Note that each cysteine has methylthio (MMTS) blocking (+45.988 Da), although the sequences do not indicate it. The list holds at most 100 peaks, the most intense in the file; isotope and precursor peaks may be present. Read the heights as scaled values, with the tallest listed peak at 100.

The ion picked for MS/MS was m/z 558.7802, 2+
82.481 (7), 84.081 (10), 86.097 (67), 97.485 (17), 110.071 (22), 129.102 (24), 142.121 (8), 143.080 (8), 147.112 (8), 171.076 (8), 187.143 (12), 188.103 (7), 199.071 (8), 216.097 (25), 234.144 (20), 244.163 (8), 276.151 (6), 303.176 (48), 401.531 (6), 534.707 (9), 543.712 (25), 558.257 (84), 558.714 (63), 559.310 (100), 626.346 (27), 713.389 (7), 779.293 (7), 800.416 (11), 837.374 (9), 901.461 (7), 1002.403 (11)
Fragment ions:
147.112  y(1) +K
244.163  y(2) +P
626.346  y(6)
713.389  y(7) +S
800.416  y(8) +S
901.461  y(9) +T
216.097  b(2) +NT
129.102  y(1)-H2O
199.071  b(2)-NH3
188.103  a(2)
84.081  immonium K-NH3
Proposed peptide: NTTSSPPTSPK (very strong)
Mods: none
Theoretical neutral mass: 1115.5459 Da
Matched intensity: 21%
Cleavages seen: 6 of 10
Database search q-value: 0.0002
Protein: Guanine nucleotide-binding protein subunit beta 1 (GPB1, Q08886)
Residues: 688-698
Observed mass: 1115.546 Da
Order not fixed by the main ion series: N1-T2, P6-S9

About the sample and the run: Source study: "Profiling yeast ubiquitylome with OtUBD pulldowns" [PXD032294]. The sample was sourced from Saccharomyces cerevisiae. Recorded for this sample: material: whole cell lysate, affinity pulldown eluate; medium: YPD; time: mid-exponential phase. The protease used was trypsin. Instrument for these spectra: Q Exactive.